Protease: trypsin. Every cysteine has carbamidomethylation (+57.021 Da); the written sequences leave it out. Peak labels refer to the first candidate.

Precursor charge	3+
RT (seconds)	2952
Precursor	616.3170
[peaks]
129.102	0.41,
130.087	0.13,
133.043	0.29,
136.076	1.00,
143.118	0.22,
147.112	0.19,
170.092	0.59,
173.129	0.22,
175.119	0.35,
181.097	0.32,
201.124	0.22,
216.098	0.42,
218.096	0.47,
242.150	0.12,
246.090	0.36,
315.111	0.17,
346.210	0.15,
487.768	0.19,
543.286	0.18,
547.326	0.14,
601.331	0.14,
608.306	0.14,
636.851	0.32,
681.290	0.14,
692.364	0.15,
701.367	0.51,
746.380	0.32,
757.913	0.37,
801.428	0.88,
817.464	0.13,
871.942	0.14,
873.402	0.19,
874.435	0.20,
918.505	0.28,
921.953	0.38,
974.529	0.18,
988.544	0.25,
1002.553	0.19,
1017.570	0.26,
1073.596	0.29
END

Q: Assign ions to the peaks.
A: 175.119 y1, 1002.553 y8, 1073.596 y9, 601.331 y10^2, 636.851 y11^2, 701.367 y12^2, 757.913 y13^2, 801.428 y14^2, 246.090 b2, 692.364 y12-H2O^2, 315.111 b3-H2O, 218.096 a2

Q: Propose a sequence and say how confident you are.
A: NMSIEAQAEEVDKVKR (prob. 99%)

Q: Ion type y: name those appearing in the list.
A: y1, y8, y9, y10, y11, y12, y13 and y14.